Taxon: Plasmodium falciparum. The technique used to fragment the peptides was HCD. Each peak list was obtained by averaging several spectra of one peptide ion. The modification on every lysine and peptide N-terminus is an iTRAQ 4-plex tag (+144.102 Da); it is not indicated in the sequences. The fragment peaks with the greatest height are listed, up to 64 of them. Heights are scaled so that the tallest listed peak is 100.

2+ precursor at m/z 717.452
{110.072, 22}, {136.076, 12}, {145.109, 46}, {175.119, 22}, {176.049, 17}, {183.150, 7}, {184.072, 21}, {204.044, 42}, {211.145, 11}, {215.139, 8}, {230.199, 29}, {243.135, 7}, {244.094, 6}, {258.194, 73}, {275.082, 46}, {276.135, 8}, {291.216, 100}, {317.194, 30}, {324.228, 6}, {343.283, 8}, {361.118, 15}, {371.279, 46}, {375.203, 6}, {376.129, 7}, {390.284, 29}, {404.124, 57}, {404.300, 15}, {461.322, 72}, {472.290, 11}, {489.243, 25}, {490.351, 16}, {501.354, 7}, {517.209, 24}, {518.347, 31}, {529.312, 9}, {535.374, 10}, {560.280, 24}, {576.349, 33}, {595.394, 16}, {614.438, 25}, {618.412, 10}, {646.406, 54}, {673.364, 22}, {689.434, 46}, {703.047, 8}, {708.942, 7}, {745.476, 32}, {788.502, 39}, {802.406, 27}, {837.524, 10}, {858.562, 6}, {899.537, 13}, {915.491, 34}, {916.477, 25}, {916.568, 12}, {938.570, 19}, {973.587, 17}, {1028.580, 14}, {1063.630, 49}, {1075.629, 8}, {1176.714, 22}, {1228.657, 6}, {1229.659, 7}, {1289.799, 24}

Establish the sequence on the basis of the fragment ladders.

Precursor at m/z 717.452 and 2+, hence neutral mass 1432.889 Da.

y fragments, read from the C-terminus, starting with one water and one proton (19.018):
y1 291.216: +272.198 = K(+144.10)
y2 390.284: +99.068 = V
y3 461.322: +71.038 = A
y4 576.349: +115.027 = D
y5 689.434: +113.085 = L/I
y6 788.502: +99.068 = V
y7 916.568: +128.066 = Q
y8 1063.630: +147.062 = F
y9 1176.714: +113.084 = L/I
Step from the last y ion to MH+: 257.18 = L/I with the terminal +144.10

Take a proton (1.007) as the start and read the b series from the N-terminus:
b1 258.194: +257.187 = L/I with the terminal +144.10
b2 371.279: +113.085 = L/I
b3 518.347: +147.068 = F
b4 646.406: +128.059 = Q
b5 745.476: +99.070 = V
b6 858.562: +113.086 = L/I
b7 973.587: +115.025 = D
What remains between the final b ion and the whole peptide (MH+, less water)? 442.30 = an unassigned stretch

LIFQVLDAVK, calculated mass 1432.890 Da, is the peptide that was matched. The steps do not tell L from I, so the letters chosen there are not shown by the ladders.

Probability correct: 99%
Interpreted peaks:
291.216: y1
258.194: b1
461.322: y3
646.406: b4
1063.630: y8
371.279: b2
145.109: intact tag
689.434: y5
788.502: y6
576.349: y4
745.476: b5
518.347: b3
390.284: y2
230.199: a1
1176.714: y9
973.587: b7
490.351: a3
899.537: y7-NH3
916.568: y7
618.412: a4
276.135: FQ internal
343.283: a2
708.942: parent-NH3++
858.562: b6
375.203: FQV internal